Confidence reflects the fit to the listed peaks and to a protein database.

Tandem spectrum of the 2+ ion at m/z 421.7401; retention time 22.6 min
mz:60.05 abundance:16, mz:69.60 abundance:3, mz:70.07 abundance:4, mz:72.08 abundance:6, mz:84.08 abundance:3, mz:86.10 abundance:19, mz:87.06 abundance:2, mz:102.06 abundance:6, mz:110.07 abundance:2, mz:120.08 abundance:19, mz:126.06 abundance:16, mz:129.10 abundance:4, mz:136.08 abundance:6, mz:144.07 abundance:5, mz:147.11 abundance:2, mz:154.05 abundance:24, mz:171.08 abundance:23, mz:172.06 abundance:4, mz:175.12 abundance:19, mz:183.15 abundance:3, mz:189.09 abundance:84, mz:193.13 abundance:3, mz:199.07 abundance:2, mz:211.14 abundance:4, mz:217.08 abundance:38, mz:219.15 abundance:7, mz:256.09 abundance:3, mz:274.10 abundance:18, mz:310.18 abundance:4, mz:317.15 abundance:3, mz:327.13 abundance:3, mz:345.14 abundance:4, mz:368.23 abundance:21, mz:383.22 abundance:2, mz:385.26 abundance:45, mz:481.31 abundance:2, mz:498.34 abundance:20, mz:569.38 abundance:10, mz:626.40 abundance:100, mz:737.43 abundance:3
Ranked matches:
- SEGALPLR, probability 0.99
Chemical formula: C36H63N11O12 | Monoisotopic mass: 841.4658 Da | Precursor error: -0.1 ppm | Intensity explained: 76% | Bonds covered: 5 of 7 | Precursor neutral mass: 841.466 Da | Residues the ladder does not order: S1-E2, P6-L7
Interpreted peaks:
- 60.05: a1
- 70.07: imm. P
- 86.10: imm. L/I
- 102.06: imm. E
- 175.12: y1
- 183.15: internal LP-CO
- 189.09: a2
- 199.07: b2-H2O
- 211.14: internal LP
- 217.08: b2
- 256.09: b3-H2O
- 274.10: b3
- 317.15: a4
- 327.13: b4-H2O
- 345.14: b4
- 368.23: y3-NH3
- 385.26: y3
- 481.31: y4-NH3
- 498.34: y4
- 569.38: y5
- 626.40: y6
- 737.43: y7-H2O

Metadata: Species: Ursus arctos arctos. Sample details: material: blood plasma (EDTA); extract: 50K MWCO filter permeate. Enzyme: trypsin. Instrument: Q Exactive HF (fragmentation by HCD).